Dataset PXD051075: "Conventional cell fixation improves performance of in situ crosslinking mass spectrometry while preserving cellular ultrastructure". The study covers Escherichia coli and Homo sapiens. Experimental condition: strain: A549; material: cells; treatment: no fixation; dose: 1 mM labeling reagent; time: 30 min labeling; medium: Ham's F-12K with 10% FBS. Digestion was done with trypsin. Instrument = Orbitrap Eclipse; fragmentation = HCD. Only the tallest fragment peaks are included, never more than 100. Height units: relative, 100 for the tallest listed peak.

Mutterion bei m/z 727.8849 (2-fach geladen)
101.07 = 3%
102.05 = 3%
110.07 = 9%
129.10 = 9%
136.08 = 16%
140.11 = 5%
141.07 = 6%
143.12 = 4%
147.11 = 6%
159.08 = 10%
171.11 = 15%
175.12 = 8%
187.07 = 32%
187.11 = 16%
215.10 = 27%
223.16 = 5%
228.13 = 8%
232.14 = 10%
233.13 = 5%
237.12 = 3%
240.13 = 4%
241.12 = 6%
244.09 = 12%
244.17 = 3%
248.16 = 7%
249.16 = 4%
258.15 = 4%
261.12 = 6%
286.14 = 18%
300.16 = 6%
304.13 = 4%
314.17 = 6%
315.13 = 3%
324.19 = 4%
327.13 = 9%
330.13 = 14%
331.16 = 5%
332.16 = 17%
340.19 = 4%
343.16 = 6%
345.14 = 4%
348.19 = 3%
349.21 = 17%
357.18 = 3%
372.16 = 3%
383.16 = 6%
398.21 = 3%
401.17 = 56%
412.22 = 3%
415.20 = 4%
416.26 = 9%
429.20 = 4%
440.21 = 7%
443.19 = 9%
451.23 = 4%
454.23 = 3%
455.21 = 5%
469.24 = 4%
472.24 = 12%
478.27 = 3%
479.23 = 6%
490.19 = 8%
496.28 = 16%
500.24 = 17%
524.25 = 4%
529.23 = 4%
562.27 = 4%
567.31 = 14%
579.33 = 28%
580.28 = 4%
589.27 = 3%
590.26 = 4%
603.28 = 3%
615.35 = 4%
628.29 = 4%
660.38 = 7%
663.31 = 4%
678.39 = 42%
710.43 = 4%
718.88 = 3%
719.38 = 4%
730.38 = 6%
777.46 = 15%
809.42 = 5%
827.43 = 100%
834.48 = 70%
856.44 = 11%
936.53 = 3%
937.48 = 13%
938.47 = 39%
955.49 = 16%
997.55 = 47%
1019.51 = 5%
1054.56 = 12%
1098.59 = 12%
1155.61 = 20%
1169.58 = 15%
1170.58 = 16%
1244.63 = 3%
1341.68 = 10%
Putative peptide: IGEGTYGVVYK(prop)GR (confidence 90%)
Modified residues: propionylation on K11
Formula: C66H103N17O20
Theoretical neutral mass: 1453.7565 Da
Precursor mass error: -0.9 ppm
Backbone bonds with an ion: 12 of 12
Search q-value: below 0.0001
Source protein: Cyclin-dependent kinase 1 (CDK1, P06493)
Location: 10-22
Organism: Homo sapiens
Peak assignments: y7 at 834.48 | y8 at 997.55 | y5 at 678.39 | y4 at 579.33 | y10 at 1155.61 | imm(Y) at 136.08 | y6 at 777.46 | b2 at 171.11 | y9 at 1098.59 | internal GEG at 244.09 | y2 at 232.14 | y12 at 1341.68 | y3 at 416.26 | y1 at 175.12 | b5-H2O at 440.21 | b3 at 300.16 | internal GEGT at 345.14 | prec-H2O++ isotope at 719.38 | a2 at 143.12 | b6-H2O at 603.28 | imm(E) at 102.05 | prec-H2O++ at 718.88 | b4 at 357.18